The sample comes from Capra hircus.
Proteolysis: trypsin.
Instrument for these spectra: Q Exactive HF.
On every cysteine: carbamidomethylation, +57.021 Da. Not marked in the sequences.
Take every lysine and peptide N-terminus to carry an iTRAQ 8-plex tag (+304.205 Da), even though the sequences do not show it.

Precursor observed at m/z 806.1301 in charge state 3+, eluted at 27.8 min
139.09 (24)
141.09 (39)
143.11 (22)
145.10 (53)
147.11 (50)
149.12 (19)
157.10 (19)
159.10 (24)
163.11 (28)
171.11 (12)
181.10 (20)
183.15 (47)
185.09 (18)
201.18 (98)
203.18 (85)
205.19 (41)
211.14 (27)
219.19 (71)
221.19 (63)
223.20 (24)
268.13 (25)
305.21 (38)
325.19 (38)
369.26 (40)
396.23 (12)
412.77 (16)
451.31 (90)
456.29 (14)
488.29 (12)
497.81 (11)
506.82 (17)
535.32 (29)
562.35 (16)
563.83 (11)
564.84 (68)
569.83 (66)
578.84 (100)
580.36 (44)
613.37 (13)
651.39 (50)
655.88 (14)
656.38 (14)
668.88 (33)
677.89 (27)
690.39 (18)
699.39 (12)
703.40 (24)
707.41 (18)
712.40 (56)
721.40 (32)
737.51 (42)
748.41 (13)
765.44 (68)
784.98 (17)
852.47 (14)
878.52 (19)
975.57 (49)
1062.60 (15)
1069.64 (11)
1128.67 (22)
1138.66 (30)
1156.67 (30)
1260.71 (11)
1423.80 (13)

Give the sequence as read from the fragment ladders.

In neutral form, the 3+ precursor at m/z 806.1301 has a mass of 2415.368 Da.

y ladder, read from the C-terminal end, beginning with water plus a proton (19.018):
y1 451.31: +432.29 = K(+304.21)
y2 580.36: +129.05 = E
y3 651.39: +71.03 = A
y4 765.44: +114.05 = N
y5 878.52: +113.08 = L/I
y6 975.57: +97.05 = P
y7 1062.60: +87.03 = S
y9 1260.71: +198.11 = maybe P + T; order not shown
Difference between MH+ and the last y ion: 1155.67 = an open gap

Here is the b series, read from the N-terminus and starting from a proton (1.007):
b1 737.51: +736.50 = K(+304.21) with the terminal +304.21
b? 1069.64: +332.13 = an open gap
b? 1156.67: +87.03 = S

Combined: K<gap 332.13>S<gap 198.11>SPLNAEK. These steps give only the mass of each gap. Any L could be I.

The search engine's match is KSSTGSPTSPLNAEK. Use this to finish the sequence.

- SSTG: calculated 332.133, observed 332.13
- PT: calculated 198.100, observed 198.11
Calculated mass 2415.374 Da; observed 2415.368 Da.

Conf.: 99%
Peak labels: 157.10 [int SP-CO] | 183.15 [int PL-CO] | 185.09 [int SP] | 211.14 [int PL] | 305.21 [intact tag] | 325.19 [int PLN] | 369.26 [b1++] | 412.77 [b2++] | 451.31 [y1] | 456.29 [b3++] | 488.29 [y6++] | 497.81 [b4-H2O++] | 506.82 [b4++] | 535.32 [b5++] | 562.35 [y2-H2O] | 569.83 [b6-H2O++] | 578.84 [b6++] | 580.36 [y2] | 651.39 [y3] | 668.88 [b8-H2O++] | 677.89 [b8++] | 712.40 [b9-H2O++] | 721.40 [b9++] | 737.51 [b1] | 748.41 [y4-NH3] | 765.44 [y4] | 878.52 [y5] | 975.57 [y6] | 1062.60 [y7] | 1069.64 [b5] | 1128.67 [a6] | 1138.66 [b6-H2O] | 1156.67 [b6] | 1260.71 [y9] | 1423.80 [b9-H2O]